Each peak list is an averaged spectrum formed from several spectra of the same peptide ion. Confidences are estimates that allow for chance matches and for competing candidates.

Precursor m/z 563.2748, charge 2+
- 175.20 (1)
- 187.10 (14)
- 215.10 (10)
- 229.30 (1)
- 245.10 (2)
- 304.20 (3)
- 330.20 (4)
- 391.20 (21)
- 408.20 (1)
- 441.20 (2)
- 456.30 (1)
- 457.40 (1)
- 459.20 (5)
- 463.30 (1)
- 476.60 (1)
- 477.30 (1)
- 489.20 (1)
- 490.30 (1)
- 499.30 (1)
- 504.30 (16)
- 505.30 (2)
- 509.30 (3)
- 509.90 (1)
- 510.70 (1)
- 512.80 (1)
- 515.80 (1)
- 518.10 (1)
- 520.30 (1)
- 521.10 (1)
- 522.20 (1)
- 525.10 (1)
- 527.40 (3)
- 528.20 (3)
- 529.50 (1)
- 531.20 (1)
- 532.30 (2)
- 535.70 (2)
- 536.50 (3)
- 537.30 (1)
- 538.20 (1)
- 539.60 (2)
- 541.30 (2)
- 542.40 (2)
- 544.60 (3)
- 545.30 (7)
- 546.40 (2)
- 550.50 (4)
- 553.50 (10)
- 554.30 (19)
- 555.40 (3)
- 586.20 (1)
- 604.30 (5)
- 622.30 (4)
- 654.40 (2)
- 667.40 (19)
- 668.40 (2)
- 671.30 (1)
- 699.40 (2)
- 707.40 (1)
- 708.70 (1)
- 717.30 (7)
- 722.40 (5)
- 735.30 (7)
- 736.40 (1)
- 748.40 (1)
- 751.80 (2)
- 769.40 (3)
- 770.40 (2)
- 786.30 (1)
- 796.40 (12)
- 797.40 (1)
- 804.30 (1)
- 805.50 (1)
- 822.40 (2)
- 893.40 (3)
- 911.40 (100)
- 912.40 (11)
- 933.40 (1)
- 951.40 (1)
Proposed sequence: TLDEYLSER
Confidence: secure
Calculated mass: 1124.5350 Da | Share of listed intensity explained: 71% | Source protein: Ribosome-associated protein oga1 (oga1, O42914) | Location: 176-184 | Residues the ladder does not order: T1-L2, E8-R9
Assigned peaks: 304.20 [y2]; 391.20 [y3]; 504.30 [y4]; 667.40 [y5]; 796.40 [y6]; 911.40 [y7]; 215.10 [b2]; 330.20 [b3]; 459.20 [b4]; 622.30 [b5]; 735.30 [b6]; 893.40 [y7-H2O]; 441.20 [b4-H2O]; 604.30 [b5-H2O]; 717.30 [b6-H2O]; 187.10 [a2]; 554.30 [precursor-H2O 2+]; 505.30 [y4 iso1]; 668.40 [y5 iso1]; 736.40 [b6 iso1]; 797.40 [y6 iso1]; 912.40 [y7 iso1]

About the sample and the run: Source species: Schizosaccharomyces pombe. Fragmented by CID. Fragment masses are of low resolution, good to about 0.5 m/z.